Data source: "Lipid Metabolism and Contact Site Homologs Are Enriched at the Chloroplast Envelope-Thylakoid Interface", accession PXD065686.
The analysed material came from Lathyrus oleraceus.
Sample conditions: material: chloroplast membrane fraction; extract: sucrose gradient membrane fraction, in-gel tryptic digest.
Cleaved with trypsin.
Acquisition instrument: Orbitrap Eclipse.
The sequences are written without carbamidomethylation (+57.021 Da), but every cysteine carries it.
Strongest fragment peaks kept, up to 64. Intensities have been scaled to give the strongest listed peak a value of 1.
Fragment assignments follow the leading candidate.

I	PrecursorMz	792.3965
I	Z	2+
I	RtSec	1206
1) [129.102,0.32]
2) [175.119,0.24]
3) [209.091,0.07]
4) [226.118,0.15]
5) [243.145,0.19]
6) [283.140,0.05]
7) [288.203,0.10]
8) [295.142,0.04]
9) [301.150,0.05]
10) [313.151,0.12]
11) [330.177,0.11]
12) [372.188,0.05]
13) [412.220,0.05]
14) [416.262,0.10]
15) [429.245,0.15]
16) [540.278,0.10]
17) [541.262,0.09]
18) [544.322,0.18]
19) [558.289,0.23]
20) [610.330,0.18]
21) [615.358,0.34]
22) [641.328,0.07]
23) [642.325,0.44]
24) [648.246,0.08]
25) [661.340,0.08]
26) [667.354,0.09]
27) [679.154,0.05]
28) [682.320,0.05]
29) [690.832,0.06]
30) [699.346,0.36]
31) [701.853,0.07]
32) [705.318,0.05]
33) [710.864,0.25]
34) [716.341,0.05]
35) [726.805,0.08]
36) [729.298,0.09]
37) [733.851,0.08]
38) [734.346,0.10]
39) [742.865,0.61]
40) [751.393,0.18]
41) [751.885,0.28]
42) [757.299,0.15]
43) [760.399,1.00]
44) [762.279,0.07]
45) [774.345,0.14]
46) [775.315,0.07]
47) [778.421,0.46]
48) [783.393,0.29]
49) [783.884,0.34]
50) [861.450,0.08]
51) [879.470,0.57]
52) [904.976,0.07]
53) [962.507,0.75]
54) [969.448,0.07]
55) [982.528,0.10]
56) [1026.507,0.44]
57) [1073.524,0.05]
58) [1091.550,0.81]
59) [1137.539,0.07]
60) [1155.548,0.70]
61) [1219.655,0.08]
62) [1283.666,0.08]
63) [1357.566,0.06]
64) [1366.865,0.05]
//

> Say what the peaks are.
mz,ion
175.119,y1 +R
288.203,y2 +L
416.262,y3 +Q
544.322,y4 +Q
615.358,y5 +A
778.421,y6 +Y
879.470,y7 +T
1026.507,y8 +M(+15.99)
1155.548,y9 +E
642.325,y10(2+) +K
699.346,y11(2+) +N
742.865,y12(2+) +S
301.150,b3 +VSN
429.245,b4 +K
558.289,b5 +E
705.318,b6 +M(+15.99)
962.507,y8-CH4SO
1091.550,y9-CH4SO
1137.539,y9-H2O
610.330,y10-CH4SO(2+)
690.832,y11-NH3(2+)
710.864,y12-CH4SO(2+)
733.851,y12-H2O(2+)
734.346,y12-NH3(2+)
283.140,b3-H2O
412.220,b4-NH3
540.278,b5-H2O
541.262,b5-NH3
641.328,b6-CH4SO
760.399,prec-CH4SO(2+)
783.393,prec-H2O(2+)
783.884,prec-NH3(2+)
243.145,int. NK
330.177,int. SNK
372.188,int. NKE

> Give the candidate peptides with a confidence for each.
VSNKEM(+15.99)TYAQQLR (confidence 99%)

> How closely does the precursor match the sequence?
The expected m/z is 792.3959, making the error +0.7 ppm.

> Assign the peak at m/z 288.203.
m/z 288.203, ion y2, the last 2 residues (LR), charge 1+.